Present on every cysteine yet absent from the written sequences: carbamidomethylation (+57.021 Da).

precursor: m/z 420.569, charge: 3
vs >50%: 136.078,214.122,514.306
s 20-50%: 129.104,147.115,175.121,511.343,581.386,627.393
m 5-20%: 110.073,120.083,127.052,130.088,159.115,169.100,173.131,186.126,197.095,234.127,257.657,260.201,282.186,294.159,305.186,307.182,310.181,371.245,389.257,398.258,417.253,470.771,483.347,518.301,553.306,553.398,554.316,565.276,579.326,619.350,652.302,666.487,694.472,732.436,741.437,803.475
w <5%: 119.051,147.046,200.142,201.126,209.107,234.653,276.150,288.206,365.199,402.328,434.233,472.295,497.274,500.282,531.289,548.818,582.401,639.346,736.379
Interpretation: YGVHALTETIR - 0.99
Elemental formula: C56H90N16O17
Calculated mass: 1258.6670 Da
Explained intensity: 25%
Cleavages seen: 9 of 10
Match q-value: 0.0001
Observed mass: 1258.685 Da
Assignments:
- 136.08: imm(Y)
- 175.12: y1
- 110.07: imm(H)
- 389.26: y3
- 619.35: y5
- 470.77: y8²⁺
- 803.48: y7
- 310.18: y5²⁺
- 518.30: y4
- 732.44: y6
- 186.13: y3-H2O²⁺
- 371.25: y3-H2O
- 294.16: int. GVH
- 365.20: int. GVHA
- 288.21: y2
- 548.82: y10²⁺
Likely also present: RIGALVSMETGK [z=3] - y1 147.12, y3 305.19, b4 398.26, y4 434.23, b5 511.34, y5 565.28, y6 652.30

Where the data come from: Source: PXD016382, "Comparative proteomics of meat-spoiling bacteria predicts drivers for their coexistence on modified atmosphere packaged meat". Sample details: material: bacterial cells; medium: meat simulation medium; time: exponential growth phase. Protease used: trypsin. Spectra were recorded on Q Exactive HF-X using HCD fragmentation.